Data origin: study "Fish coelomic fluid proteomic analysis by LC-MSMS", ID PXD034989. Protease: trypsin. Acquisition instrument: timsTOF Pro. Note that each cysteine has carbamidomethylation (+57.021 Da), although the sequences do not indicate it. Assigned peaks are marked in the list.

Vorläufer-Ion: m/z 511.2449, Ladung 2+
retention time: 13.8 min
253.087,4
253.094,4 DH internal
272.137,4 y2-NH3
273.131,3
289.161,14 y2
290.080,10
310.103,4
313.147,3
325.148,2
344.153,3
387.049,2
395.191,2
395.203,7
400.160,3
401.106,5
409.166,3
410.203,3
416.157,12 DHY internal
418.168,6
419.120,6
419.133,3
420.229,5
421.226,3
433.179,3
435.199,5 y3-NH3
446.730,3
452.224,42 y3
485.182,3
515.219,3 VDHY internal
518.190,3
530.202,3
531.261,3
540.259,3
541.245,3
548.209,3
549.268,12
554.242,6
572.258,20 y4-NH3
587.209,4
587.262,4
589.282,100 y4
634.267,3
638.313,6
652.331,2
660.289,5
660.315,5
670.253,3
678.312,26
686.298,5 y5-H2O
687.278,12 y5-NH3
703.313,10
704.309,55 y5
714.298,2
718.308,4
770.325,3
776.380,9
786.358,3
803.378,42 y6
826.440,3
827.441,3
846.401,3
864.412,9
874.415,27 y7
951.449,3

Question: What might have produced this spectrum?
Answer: FAVDHYNR, 99%
Probably mixed in: ASSVEECIK/2 at m/z 511.74, with 420.23 -> y3, 549.27 -> y4, 678.31 -> y5, 864.41 -> y7, 951.45 -> y8